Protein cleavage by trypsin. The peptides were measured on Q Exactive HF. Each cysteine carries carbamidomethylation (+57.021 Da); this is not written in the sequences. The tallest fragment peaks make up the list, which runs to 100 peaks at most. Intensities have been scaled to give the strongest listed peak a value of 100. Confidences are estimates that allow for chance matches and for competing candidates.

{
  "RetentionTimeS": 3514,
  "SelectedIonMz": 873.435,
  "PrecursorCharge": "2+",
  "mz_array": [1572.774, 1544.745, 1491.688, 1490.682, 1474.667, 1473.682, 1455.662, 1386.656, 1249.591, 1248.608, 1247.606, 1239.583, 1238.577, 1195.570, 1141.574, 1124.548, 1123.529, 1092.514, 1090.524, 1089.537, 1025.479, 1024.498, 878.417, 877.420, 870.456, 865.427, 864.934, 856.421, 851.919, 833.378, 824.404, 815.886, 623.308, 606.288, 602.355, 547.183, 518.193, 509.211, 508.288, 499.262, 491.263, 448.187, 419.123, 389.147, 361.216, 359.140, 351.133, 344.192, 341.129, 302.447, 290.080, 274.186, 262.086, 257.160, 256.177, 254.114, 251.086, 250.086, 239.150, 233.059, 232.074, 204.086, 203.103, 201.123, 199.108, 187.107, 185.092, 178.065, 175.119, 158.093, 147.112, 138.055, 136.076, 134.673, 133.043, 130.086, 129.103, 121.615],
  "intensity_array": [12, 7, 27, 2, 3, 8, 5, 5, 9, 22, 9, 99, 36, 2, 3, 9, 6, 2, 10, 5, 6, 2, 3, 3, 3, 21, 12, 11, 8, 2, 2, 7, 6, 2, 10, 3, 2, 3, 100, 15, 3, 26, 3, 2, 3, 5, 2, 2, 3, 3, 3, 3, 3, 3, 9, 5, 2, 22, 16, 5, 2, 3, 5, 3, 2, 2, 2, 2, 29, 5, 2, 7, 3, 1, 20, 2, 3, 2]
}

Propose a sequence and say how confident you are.
VRGGEGTGYFVDFSVR, 0.99

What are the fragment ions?
136.076 → imm(Y)
158.093 → y1-NH3
175.119 → y1
239.150 → b2-NH3
256.177 → b2
257.160 → y2-NH3
274.186 → y2
344.192 → y3-NH3
361.216 → y3
491.263 → y4-NH3
499.262 → b5
508.288 → y4
606.288 → y5-NH3
623.308 → y5
864.934 → p-NH3(2+)
877.420 → b9
878.417 → b9 M+1
1024.498 → b10
1089.537 → y9
1238.577 → b12
1247.606 → y11
1455.662 → b14-NH3
1473.682 → y14-NH3
1490.682 → y14